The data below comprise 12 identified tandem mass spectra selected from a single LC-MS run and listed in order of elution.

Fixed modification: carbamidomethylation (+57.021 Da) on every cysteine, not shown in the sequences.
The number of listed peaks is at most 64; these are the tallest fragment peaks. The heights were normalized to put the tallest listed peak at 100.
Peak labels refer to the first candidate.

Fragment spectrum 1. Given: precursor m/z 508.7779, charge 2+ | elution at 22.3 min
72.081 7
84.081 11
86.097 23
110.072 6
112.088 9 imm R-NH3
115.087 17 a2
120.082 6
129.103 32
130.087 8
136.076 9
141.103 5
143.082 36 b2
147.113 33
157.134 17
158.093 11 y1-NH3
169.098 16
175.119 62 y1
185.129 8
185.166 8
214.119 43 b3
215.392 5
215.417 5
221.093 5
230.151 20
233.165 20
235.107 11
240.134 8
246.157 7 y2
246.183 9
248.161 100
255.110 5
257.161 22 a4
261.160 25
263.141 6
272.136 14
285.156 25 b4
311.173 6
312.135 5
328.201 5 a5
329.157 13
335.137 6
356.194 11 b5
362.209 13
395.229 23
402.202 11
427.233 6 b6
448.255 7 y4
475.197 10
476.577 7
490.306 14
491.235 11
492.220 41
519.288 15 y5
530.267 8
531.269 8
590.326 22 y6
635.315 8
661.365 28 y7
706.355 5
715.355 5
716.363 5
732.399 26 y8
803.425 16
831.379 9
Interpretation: AAAAAAAATTAR
Reliability: 0.99

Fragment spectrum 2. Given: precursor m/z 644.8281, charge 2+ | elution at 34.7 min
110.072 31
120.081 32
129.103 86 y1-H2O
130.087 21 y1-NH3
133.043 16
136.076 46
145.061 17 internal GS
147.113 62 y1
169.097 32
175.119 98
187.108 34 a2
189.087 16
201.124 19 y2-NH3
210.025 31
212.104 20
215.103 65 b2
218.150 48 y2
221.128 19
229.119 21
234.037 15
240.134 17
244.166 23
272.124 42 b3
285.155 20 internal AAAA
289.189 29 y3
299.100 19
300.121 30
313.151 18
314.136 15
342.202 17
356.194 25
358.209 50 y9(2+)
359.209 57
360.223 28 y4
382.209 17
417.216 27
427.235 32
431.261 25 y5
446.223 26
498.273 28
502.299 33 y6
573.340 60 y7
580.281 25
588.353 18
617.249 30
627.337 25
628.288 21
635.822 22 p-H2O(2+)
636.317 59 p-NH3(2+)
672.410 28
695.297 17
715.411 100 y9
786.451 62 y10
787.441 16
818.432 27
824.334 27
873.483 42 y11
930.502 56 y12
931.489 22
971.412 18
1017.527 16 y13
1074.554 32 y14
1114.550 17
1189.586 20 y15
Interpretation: VDGSGSAAAAAAAAAK
Reliability: 0.99

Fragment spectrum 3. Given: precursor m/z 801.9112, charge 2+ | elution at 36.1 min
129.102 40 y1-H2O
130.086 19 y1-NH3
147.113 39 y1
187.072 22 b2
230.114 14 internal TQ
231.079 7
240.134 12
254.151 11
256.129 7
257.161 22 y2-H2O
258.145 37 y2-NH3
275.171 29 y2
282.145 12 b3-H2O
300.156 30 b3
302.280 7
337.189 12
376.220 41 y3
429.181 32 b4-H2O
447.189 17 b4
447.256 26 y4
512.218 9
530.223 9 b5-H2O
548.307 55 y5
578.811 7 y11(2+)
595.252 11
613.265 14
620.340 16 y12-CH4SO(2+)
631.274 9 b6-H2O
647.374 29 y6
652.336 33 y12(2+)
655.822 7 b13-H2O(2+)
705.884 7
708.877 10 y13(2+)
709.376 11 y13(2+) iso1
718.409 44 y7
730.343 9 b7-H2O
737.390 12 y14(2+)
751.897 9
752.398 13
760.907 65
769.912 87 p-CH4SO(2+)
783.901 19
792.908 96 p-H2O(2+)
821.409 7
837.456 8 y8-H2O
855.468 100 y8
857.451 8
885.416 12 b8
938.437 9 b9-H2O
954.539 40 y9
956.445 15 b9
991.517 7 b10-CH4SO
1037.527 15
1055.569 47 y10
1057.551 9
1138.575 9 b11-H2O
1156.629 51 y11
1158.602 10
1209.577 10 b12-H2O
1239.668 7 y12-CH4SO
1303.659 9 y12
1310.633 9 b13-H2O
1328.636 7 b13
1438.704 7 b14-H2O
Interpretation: EGLM(+15.99)TTVHAVTATQK
Reliability: 0.99

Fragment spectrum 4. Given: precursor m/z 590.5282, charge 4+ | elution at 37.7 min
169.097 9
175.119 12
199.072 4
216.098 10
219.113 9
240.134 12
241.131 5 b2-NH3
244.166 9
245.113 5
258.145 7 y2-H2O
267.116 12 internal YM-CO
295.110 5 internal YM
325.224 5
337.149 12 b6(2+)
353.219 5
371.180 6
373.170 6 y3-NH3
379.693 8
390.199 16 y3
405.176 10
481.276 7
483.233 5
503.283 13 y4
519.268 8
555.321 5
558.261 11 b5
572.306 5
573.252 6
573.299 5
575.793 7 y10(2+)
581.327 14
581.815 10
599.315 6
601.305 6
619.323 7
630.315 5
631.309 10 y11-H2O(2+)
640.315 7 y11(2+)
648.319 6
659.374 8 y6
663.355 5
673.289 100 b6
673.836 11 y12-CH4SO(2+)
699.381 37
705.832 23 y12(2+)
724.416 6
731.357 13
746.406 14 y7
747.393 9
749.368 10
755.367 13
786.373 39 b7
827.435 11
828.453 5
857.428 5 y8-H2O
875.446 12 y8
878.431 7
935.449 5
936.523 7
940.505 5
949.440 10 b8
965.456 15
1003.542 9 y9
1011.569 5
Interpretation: TREGNDLYMEM(+15.99)KESGVINEK
Reliability: 0.95

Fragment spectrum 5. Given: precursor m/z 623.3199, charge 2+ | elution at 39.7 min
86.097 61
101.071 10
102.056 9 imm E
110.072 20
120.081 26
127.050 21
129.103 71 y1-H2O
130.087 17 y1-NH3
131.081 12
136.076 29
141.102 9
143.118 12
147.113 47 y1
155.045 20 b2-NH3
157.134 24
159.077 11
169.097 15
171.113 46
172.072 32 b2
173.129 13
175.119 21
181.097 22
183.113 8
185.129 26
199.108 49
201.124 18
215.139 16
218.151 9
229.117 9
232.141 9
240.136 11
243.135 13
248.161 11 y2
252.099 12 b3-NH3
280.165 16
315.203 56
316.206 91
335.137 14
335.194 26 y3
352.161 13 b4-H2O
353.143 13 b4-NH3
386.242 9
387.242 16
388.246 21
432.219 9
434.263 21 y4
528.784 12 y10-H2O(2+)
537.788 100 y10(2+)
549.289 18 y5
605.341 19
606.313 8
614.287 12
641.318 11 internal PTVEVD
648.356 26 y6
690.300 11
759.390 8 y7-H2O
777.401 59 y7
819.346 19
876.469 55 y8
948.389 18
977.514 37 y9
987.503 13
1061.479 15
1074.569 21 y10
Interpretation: GNPTVEVDVSTK
Reliability: 0.99

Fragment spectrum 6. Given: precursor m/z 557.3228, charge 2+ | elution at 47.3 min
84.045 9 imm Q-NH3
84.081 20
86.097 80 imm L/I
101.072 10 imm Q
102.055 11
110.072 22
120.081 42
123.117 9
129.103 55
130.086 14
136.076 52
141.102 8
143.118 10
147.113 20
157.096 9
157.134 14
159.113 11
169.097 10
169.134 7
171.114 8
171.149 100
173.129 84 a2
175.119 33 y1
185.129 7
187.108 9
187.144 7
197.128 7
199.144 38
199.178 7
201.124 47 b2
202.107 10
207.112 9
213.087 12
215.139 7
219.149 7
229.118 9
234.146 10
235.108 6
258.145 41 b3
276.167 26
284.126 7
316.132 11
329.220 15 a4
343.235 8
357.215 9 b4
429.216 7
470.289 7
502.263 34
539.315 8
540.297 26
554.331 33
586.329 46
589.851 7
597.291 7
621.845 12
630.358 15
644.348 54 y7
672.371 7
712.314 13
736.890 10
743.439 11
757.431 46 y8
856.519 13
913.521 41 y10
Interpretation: TVGVLGGGQLGR
Reliability: 0.90

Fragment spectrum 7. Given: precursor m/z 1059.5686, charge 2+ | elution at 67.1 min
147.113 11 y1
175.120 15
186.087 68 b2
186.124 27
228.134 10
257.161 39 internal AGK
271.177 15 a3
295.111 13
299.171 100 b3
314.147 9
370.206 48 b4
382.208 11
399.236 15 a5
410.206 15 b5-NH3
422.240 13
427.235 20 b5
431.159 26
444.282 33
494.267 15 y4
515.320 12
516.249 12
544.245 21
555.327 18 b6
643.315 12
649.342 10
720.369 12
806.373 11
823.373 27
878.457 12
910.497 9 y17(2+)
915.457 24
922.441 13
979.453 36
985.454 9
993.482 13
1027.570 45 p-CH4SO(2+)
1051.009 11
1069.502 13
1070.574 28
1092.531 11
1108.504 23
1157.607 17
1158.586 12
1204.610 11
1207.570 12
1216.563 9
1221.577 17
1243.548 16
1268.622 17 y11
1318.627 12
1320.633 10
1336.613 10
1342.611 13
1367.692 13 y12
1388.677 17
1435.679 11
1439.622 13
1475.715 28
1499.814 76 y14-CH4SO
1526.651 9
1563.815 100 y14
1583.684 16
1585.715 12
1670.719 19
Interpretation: ANIAGKPVVTATQMLESM(+15.99)IK
Reliability: 0.85

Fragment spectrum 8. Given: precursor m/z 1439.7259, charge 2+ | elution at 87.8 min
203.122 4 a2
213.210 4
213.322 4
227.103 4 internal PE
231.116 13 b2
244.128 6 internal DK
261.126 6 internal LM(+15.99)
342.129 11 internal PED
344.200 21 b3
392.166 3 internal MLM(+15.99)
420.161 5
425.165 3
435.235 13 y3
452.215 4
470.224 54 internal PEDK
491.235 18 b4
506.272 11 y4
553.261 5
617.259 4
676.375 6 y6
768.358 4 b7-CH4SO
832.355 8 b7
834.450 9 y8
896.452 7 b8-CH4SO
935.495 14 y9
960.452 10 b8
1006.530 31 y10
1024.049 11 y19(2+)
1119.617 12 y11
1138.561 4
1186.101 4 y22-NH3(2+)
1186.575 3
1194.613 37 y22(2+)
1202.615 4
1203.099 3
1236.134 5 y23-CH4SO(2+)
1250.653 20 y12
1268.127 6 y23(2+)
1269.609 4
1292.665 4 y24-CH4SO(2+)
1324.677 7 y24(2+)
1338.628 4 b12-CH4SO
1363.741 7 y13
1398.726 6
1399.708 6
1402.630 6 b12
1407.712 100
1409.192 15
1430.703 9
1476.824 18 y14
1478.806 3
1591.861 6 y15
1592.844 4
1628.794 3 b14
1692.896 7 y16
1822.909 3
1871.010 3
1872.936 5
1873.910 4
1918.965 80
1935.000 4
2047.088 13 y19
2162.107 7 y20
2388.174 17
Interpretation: VMLM(+15.99)PEDKPETDLIMIATGTGIAPYR
Reliability: 0.99

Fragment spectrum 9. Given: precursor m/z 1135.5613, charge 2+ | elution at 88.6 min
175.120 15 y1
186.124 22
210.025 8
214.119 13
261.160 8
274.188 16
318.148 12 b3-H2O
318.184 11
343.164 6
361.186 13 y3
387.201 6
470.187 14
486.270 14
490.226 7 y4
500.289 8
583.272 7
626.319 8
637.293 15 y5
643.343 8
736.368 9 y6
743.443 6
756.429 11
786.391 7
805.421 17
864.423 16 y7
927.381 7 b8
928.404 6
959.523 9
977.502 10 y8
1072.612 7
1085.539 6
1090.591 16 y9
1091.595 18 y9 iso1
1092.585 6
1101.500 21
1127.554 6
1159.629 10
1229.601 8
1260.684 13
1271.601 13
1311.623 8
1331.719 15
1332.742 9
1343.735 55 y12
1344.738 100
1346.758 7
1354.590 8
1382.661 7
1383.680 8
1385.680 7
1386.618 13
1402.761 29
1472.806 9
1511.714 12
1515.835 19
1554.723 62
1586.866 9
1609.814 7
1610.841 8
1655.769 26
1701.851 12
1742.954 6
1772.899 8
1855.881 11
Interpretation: FSTYADNQPGVLIQVFEGER
Reliability: 0.90
Likely also present: LASSGLNIIAATSLTDAAQQVVK (2+), giving b7 = 643.34 | y7 = 743.44 | b8 = 756.43 | y9 = 959.52 | y11 = 1159.63 | y12 = 1260.68 | y13 = 1331.72 | y14 = 1402.76 | y15 = 1515.84

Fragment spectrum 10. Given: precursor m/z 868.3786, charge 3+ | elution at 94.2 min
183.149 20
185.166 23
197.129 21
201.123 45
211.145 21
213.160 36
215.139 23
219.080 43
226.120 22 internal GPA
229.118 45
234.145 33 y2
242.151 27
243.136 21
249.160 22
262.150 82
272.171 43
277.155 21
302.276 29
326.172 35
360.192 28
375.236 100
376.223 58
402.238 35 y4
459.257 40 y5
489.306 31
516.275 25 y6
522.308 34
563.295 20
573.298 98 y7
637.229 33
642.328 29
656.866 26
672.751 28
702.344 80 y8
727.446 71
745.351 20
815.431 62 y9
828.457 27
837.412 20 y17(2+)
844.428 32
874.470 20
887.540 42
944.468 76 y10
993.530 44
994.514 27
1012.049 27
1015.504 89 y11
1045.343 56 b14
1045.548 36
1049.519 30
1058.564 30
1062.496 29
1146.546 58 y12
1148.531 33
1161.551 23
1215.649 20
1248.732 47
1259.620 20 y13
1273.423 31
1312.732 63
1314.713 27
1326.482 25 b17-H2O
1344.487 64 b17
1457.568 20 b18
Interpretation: GGGGGGGGGDDADDLDALMAEIEGGGPASK
Reliability: 0.90

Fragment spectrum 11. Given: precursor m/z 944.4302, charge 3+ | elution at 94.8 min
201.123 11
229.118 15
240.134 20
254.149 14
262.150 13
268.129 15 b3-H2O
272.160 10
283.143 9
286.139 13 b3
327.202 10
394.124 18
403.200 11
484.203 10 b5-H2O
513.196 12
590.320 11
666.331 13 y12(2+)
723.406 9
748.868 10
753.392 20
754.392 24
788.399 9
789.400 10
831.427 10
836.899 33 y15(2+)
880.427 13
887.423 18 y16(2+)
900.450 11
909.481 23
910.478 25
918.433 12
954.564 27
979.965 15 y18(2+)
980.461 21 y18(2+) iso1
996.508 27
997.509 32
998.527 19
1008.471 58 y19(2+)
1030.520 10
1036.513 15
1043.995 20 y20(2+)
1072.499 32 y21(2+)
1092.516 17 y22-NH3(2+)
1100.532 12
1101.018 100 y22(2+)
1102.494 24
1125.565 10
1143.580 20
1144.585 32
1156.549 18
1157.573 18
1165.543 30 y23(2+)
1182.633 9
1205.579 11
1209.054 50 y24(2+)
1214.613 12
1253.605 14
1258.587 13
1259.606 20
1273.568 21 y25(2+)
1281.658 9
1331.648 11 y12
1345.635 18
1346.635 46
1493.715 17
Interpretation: EGVESEGGAGGQTPEDIFSMFFGGGGRR
Reliability: 0.90

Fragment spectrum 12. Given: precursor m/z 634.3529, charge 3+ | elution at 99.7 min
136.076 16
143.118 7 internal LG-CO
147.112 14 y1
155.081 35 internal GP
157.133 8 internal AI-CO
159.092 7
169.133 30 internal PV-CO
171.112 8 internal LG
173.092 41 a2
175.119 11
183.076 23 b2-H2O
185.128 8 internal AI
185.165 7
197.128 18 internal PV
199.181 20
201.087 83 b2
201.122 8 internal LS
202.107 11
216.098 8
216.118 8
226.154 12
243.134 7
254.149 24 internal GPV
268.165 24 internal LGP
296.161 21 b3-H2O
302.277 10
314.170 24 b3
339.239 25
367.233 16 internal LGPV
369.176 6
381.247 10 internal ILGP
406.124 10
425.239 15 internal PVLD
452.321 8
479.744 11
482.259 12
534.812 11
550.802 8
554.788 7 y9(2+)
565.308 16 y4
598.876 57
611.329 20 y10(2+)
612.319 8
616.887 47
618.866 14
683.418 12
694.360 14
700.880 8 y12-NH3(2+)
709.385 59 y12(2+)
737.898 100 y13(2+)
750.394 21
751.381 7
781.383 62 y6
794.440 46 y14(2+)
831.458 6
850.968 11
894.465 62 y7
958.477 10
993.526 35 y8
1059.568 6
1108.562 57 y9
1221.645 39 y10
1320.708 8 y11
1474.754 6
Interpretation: EAILGPVLDVLSEFRDK
Reliability: 0.99

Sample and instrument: Sample: Ectocarpus siliculosus. Sample conditions: strain: Ec32; material: histones from isolated nuclei; extract: acid-extracted histones, SDS-PAGE gel band, protease digest. Enzyme used for proteolysis: trypsin. The peptide ions were fragmented by HCD; the mass spectrometer was Q Exactive HF-X.